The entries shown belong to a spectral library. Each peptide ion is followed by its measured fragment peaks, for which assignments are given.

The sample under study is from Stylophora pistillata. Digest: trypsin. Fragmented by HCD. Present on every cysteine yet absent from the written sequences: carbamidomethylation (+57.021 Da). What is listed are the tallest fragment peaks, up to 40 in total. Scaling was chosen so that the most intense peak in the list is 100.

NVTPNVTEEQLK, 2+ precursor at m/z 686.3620
- 120.081  24
- 129.102  30 y1-H2O
- 130.050  14
- 136.075  39
- 147.076  26
- 147.113  23 y1
- 169.097  18
- 175.119  35
- 186.124  72 a2
- 187.107  11
- 197.128  18
- 201.123  14 int. VT
- 212.103  16 int. PN
- 214.118  61 b2
- 215.138  14
- 229.117  18
- 231.097  21 int. TE
- 244.165  11
- 249.160  25
- 272.172  26
- 288.202  13
- 298.139  11 b3-NH3
- 311.170  12 int. PNV
- 315.166  32 b3
- 356.159  17
- 411.237  23
- 529.281  38 y9++
- 579.807  22 y10++
- 646.333  13 y5
- 668.352  12
- 677.336  15
- 747.388  36 y6
- 846.462  14 y7
- 866.400  25
- 881.415  16
- 894.426  19
- 960.503  17 y8
- 1057.550  100 y9
- 1095.500  17 b10-NH3
- 1158.601  45 y10
Reliability: 0.99

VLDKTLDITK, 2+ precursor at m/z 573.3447
- 120.081  22
- 129.102  82 y1-H2O
- 130.086  26 y1-NH3
- 136.076  52
- 147.113  50 y1
- 175.120  17
- 185.165  92 a2
- 201.124  18 int. LD-CO
- 213.160  33 b2
- 223.109  19
- 226.119  18
- 229.119  15 int. LD
- 244.128  23 int. DK
- 244.167  17
- 248.160  34 y2
- 258.147  15
- 280.110  11
- 286.178  16 y5-H2O++
- 328.187  7 b3
- 361.245  26 y3
- 367.234  14
- 409.755  19 y7++
- 458.263  16 y4-H2O
- 467.268  28 y8++
- 476.274  13 y4
- 508.775  14
- 523.808  48 y9++
- 564.330  13
- 589.362  22 y5
- 686.375  15
- 690.403  62 y6
- 785.441  22 b7
- 789.458  20
- 818.499  24 y7
- 866.445  12
- 888.521  16
- 894.458  17
- 915.518  13 y8-H2O
- 933.524  100 y8
- 1046.623  12
Reliability: 0.99

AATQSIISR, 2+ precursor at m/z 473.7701
- 127.195  5
- 129.102  14
- 133.043  16
- 143.082  22 b2
- 173.093  4 int. AT
- 175.119  30 y1
- 178.064  27
- 181.061  8
- 198.088  8
- 212.103  11 int. TQ-H2O
- 226.120  5 b3-H2O
- 230.113  22 int. TQ
- 243.145  7
- 244.129  7 b3
- 260.197  12
- 262.151  17 y2
- 272.069  4
- 283.140  4
- 288.203  27
- 289.096  21
- 303.381  5
- 343.202  11 y6-H2O++
- 363.693  15
- 375.234  25 y3
- 393.728  18 y7-H2O++
- 394.224  5
- 417.247  7
- 429.243  9 y8-H2O++
- 456.247  9
- 464.753  11
- 488.318  25 y4
- 528.283  4
- 545.303  29
- 575.351  100 y5
- 658.388  52
- 686.384  13 y6-NH3
- 703.412  38 y6
- 769.416  18
- 786.447  8 y7-H2O
- 804.458  39 y7
Reliability: 0.99